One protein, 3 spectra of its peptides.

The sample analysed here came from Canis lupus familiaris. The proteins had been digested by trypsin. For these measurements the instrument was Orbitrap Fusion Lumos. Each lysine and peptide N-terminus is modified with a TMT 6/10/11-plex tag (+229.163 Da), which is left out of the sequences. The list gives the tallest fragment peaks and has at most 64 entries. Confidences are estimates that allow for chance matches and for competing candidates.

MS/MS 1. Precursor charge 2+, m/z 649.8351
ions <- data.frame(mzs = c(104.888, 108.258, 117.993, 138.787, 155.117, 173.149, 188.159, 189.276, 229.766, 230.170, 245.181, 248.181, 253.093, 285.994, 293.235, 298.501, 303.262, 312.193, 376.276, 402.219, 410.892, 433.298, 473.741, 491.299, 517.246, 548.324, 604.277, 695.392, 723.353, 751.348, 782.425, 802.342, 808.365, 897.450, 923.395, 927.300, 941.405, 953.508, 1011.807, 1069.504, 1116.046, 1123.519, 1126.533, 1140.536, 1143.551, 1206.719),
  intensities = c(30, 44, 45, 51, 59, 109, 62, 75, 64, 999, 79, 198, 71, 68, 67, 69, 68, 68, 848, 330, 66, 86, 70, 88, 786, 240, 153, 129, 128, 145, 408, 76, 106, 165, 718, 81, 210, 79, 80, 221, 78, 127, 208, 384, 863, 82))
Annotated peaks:
230.17 tag ion
376.28 y1
402.22 b2
491.30 y2
517.25 b3
548.32 y3
604.28 b4
695.39 y4
723.35 a5
751.35 b5
782.43 y5
808.37 b6
897.45 y6
923.40 b7
Rank 1: GDDSFGDK [99%]

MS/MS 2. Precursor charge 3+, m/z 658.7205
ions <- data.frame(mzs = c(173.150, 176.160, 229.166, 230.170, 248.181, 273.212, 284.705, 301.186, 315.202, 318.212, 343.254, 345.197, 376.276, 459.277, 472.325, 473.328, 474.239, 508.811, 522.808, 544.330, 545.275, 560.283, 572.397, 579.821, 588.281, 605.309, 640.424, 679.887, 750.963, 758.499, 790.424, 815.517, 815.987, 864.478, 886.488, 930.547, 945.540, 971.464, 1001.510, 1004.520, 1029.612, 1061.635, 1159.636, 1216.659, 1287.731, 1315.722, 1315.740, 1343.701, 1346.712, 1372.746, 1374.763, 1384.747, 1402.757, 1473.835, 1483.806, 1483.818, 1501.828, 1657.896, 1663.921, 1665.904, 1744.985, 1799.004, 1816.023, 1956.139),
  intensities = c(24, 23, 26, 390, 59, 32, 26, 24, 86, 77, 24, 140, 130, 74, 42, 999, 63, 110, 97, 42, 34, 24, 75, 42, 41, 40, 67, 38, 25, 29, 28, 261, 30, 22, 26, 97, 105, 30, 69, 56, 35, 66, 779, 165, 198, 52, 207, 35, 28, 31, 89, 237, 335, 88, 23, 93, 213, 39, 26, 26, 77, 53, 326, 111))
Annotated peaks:
230.17 tag ion
345.20 b1
376.28 y1
473.33 y2
474.24 b2
522.81 b5²⁺
560.28 a3
572.40 y3
588.28 b3
750.96 y10²⁺
758.50 y5
815.52 y6
930.55 y7
945.54 b4
1029.61 y8
1159.64 b6
1216.66 b7
1287.73 a8
1315.72 b8
1374.76 a9
1384.75 b9-H2O
1402.76 b9
1473.84 a10
1483.82 b10-H2O
1501.83 b10
Rank 1: DENKVDGVSVPK [99%]

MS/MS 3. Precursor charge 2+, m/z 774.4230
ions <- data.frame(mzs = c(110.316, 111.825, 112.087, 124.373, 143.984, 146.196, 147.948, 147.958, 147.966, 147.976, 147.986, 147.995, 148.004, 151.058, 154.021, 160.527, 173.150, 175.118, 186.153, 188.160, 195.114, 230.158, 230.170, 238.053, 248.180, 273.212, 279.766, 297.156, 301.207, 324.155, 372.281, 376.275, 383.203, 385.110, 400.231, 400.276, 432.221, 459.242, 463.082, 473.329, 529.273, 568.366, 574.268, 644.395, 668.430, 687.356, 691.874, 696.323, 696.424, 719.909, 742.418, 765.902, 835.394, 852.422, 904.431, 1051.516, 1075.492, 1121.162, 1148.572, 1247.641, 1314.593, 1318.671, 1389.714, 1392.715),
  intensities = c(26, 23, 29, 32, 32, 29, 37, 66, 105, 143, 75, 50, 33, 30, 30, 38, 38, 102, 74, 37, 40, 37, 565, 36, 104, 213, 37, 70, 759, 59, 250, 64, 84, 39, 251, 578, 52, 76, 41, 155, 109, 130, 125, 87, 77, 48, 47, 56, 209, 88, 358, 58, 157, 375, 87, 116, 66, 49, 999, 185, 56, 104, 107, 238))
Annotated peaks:
112.09 Imm-R-NH3
175.12 y1
195.11 internal-PP
230.17 tag ion
273.21 a1
297.16 internal-PAQ
301.21 b1
324.16 internal-PPE
372.28 a2
383.20 y4-NH3
400.23 y4
400.28 b2
529.27 y5
568.37 b4
668.43 a5
696.42 b5
765.90 p-NH3²⁺
835.39 y8-NH3
852.42 y8
1051.52 y10
1148.57 y11
1247.64 y12
Rank 1: AVPAQPPEEGPAR [99%]

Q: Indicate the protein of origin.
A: Eukaryotic translation initiation factor 4B (EIF4B, A0A8P0SCF6).

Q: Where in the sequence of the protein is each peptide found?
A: GDDSFGDK (216-223), AVPAQPPEEGPAR (517-529), DENKVDGVSVPK (532-543).

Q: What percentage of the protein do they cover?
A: Of the 617 residues in the protein, the peptides cover 33, or 5%.